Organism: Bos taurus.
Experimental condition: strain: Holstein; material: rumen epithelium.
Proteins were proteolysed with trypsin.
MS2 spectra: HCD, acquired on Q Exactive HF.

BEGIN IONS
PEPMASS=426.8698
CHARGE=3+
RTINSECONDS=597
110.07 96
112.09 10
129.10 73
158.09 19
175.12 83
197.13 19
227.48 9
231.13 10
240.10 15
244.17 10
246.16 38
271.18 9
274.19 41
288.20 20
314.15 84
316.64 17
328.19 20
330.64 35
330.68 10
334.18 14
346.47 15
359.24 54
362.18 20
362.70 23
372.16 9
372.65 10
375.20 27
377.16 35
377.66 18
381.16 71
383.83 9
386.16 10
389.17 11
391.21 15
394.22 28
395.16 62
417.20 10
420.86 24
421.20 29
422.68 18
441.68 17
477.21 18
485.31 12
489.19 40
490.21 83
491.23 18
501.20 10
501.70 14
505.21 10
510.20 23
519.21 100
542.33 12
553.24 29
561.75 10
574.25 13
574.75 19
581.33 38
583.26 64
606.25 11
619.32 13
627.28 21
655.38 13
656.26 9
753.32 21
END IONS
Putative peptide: LKHENEMALR with a calcium ion in place of two protons (+37.947 Da) (unlocalised) (good, 90%)
Source protein: KRT15 protein (KRT15, Q17QL7)
Species: Bos taurus
Precursor neutral mass: 1277.588 Da
Identified fragments:
110.07 → imm(H)
112.09 → imm(R-NH3)
158.09 → y(1)-NH3
175.12 → y(1)
271.18 → y(2)-NH3
288.20 → y(2)
330.64 → b(5)^2
346.47 → y(8)^3
359.24 → y(3)
386.16 → b(6)-H2O^2
389.17 → y(9)^3
420.86 → parent-H2O^3
421.20 → parent-NH3^3
441.68 → y(7)-H2O^2
510.20 → y(8)-H2O^2
519.21 → y(8)^2
574.25 → y(9)-H2O^2
574.75 → y(9)-NH3^2
583.26 → y(9)^2
619.32 → y(5)